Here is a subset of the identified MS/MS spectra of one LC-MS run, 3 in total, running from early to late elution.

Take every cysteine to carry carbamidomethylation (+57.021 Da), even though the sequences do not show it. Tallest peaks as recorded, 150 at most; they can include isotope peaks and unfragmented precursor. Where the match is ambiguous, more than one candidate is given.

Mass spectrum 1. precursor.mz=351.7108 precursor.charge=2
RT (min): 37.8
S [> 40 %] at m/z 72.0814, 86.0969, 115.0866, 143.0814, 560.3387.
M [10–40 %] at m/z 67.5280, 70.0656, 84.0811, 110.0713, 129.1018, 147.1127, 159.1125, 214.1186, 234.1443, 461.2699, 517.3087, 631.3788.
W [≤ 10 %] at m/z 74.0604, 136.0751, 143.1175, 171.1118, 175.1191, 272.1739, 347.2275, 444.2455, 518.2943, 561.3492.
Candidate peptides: {"AAVNISK": 0.99}
Chemical formula: C30H55N9O10; Theoretical neutral mass: 701.4072 Da; Precursor error: -0.2 ppm; Matched intensity: 80%; Cleavages seen: 6 of 6; From protein: Lipoprotein (PP_1322, Q88N90); Protein's organism: Pseudomonas putida; Observed mass: 701.407 Da
Fragment assignments: 72.0814 V immonium; 84.0811 K-NH3 immonium; 86.0969 L/I immonium; 115.0866 a(2); 129.1018 y(1)-H2O; 143.0814 b(2); 143.1175 internal-AV-CO; 147.1127 y(1); 171.1118 internal-AV; 214.1186 internal-VN; 234.1443 y(2); 347.2275 y(3); 444.2455 y(4)-NH3; 461.2699 y(4); 560.3387 y(5); 631.3788 y(6)

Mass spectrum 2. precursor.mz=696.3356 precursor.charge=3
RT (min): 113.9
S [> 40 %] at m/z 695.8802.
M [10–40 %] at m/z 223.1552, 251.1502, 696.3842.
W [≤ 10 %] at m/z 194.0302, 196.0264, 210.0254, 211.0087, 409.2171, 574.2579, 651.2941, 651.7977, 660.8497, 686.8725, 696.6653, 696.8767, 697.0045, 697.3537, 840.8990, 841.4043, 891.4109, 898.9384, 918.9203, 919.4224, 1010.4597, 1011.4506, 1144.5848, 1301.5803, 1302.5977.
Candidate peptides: {"HLSISFTPGHGESNVDYAR": 0.90}
Chemical formula: C91H135N27O30; Theoretical neutral mass: 2085.9868 Da; Precursor error: -0.9 ppm; Matched intensity: 22%; Cleavages seen: 4 of 18; From protein: OLD protein-like TOPRIM domain-containing protein (PP_3680, Q88GP0); Protein's organism: Pseudomonas putida; Observed mass: 2085.985 Da
Fragment assignments: 223.1552 a(2); 251.1502 b(2); 409.2171 y(3); 574.2579 y(10)++; 651.2941 y(12)++; 651.7977 y(12)++ isotope; 918.9203 y(17)++; 919.4224 y(17)++ isotope; 1301.5803 y(12)

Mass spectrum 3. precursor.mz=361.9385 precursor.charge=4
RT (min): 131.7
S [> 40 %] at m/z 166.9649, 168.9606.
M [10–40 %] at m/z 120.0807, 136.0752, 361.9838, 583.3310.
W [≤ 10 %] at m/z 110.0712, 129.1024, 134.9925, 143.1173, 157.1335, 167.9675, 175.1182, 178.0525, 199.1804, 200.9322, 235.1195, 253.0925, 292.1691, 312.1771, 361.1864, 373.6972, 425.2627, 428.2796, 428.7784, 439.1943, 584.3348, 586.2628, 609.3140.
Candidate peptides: {"SVHDFLYGTLHR": 0.99}
Chemical formula: C66H97N19O18; Theoretical neutral mass: 1443.7259 Da; Precursor error: -0.7 ppm; Matched intensity: 28%; Cleavages seen: 7 of 11; From protein: DNA mismatch repair protein MutL (mutL, Q88DD1); Protein's organism: Pseudomonas putida; Observed mass: 1443.725 Da
Fragment assignments: 110.0712 H immonium; 120.0807 F immonium; 136.0752 Y immonium; 175.1182 y(1); 292.1691 y(5)++; 312.1771 y(2); 373.6972 y(6)++; 425.2627 y(3); 439.1943 b(4); 583.3310 y(5); 584.3348 y(5) isotope; 586.2628 b(5)

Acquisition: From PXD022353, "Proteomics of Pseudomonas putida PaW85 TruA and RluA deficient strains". Species sampled: Pseudomonas putida KT2440. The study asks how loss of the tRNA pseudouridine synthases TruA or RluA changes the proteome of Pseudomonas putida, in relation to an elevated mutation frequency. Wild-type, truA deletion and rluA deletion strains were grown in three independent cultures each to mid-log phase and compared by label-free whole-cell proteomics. Experimental condition: strain: PaW85 (KT2440 isogenic); material: whole cells; genotype: truA deletion; medium: M9 glucose + casamino acids; time: mid-log phase. The proteins were cleaved with trypsin. Source instrument: LTQ Orbitrap XL.